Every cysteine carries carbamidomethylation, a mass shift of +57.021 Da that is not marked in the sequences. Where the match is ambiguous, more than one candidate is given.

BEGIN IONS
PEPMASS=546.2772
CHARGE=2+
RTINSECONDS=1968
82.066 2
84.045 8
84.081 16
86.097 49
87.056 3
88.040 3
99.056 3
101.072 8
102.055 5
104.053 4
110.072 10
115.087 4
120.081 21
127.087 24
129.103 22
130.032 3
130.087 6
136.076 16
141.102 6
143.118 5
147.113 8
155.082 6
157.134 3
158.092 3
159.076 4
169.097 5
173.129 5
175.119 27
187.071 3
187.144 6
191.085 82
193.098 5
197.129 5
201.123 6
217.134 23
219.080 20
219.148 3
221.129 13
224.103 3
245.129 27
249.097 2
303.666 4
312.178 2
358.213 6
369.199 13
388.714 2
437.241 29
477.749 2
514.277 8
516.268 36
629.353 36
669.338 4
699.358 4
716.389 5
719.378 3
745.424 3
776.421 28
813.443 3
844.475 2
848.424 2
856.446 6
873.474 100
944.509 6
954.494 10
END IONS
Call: M[Oxidation]APFIFGHR (prob. 99%)
Molecular formula: C51H74N14O11S
Precursor mass error: +1.5 ppm
Matched intensity: 70%
Bond coverage: 8 of 8
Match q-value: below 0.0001
Fragment ions: {"y7": 873.47, "a2": 191.09, "immonium L/I": 86.10, "y4": 516.27, "y5": 629.35, "y7^2+": 437.24, "y6": 776.42, "y1": 175.12, "internal PF": 245.13, "internal PF-CO": 217.13, "immonium F": 120.08, "b2": 219.08, "y3": 369.20, "immonium H": 110.07, "p-CH4SO^2+": 514.28, "internal PFI": 358.21, "y8": 944.51, "y7-NH3": 856.45, "internal AP-CO": 141.10, "b2-CH4SO": 155.08, "internal AP": 169.10, "internal PFIFGH": 699.36, "immonium M": 104.05, "y1-NH3": 158.09, "y2": 312.18, "y6^2+": 388.71}

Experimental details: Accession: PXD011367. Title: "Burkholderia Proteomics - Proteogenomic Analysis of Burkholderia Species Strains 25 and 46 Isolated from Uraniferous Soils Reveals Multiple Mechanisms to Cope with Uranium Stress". Species sampled: Burkholderia sp. H5.7(2011). The sample: strain: SRS-46; genome: SAMN08567954; material: cells; treatment: uranyl nitrate; dose: 1000 µM uranium; time: 1 day; medium: 4 M medium with 0.04% yeast extract. The proteins were cleaved with trypsin. Run on Q Exactive.